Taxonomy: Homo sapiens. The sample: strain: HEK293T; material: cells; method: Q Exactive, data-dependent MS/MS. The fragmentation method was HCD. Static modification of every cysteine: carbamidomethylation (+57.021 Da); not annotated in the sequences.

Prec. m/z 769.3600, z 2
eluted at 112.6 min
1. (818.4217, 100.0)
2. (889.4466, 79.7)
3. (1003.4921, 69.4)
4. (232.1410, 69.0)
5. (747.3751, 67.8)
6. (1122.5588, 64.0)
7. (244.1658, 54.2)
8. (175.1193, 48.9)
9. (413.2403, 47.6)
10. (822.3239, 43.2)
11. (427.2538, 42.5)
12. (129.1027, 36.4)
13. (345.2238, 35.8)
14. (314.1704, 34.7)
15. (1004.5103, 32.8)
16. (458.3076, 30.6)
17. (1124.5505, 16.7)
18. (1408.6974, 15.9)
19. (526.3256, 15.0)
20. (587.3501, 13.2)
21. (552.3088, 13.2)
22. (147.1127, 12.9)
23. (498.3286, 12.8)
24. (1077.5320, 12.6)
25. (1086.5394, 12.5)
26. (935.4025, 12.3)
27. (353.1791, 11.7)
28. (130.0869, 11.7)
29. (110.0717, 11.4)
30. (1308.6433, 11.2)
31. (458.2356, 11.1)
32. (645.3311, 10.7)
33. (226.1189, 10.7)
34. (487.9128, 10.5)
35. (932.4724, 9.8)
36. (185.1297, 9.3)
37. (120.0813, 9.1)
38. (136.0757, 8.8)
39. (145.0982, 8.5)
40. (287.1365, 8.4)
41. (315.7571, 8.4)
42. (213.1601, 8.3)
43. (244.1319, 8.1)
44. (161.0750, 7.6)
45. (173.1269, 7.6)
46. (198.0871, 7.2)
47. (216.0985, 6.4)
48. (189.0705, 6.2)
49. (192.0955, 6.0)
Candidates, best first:
- ATGGTM[Oxidation]NAACELLGR, probability 99%
Modified residues: oxidation on M6
Calculated monoisotopic mass: 1536.7025 Da
Error: +1.9 ppm
Bonds covered: 10 of 14
Species: Homo sapiens
Precursor neutral mass: 1536.705 Da
Residues whose order the peaks leave open: A1-G4, T5-M6
Peaks accounted for: 818.4217 [y7] | 889.4466 [y8] | 1003.4921 [y9] | 232.1410 [y2] | 747.3751 [y6] | 175.1193 [y1] | 413.2403 [int(ELLG)] | 345.2238 [y3] | 458.3076 [y4] | 587.3501 [y5] | 1086.5394 [y10-CH4SO] | 145.0982 [a2] | 287.1365 [b4] | 198.0871 [int(TGG-H2O)] | 216.0985 [int(TGG)]